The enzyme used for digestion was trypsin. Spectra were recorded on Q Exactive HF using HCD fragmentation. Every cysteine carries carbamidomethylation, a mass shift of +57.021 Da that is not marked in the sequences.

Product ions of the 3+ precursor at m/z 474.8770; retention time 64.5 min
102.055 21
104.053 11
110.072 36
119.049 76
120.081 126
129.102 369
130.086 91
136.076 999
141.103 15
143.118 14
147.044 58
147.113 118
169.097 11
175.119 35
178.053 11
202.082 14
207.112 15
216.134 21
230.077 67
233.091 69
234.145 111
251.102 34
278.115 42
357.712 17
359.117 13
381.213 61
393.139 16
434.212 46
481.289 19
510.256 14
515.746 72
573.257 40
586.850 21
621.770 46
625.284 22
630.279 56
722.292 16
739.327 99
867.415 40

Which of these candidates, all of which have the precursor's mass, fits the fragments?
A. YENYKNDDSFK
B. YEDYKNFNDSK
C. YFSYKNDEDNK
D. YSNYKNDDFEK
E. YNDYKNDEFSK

Answer: E

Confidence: very strong, 99%
Fragment annotation:
- 136.076: Y immonium
- 129.102: y1-H2O
- 120.081: F immonium
- 147.113: y1
- 234.145: y2
- 739.327: y6
- 130.086: y1-NH3
- 515.746: y8^2+
- 230.077: internal ND
- 381.213: y3
- 630.279: y10^2+
- 434.212: y7^2+
- 621.770: y10-NH3^2+
- 278.115: b2
- 867.415: y7
- 573.257: y9^2+
- 625.284: y5
- 216.134: y2-H2O
- 102.055: E immonium
- 393.139: b3
- 722.292: y6-NH3
- 202.082: internal ND-CO
- 510.256: y4
- 359.117: internal NDE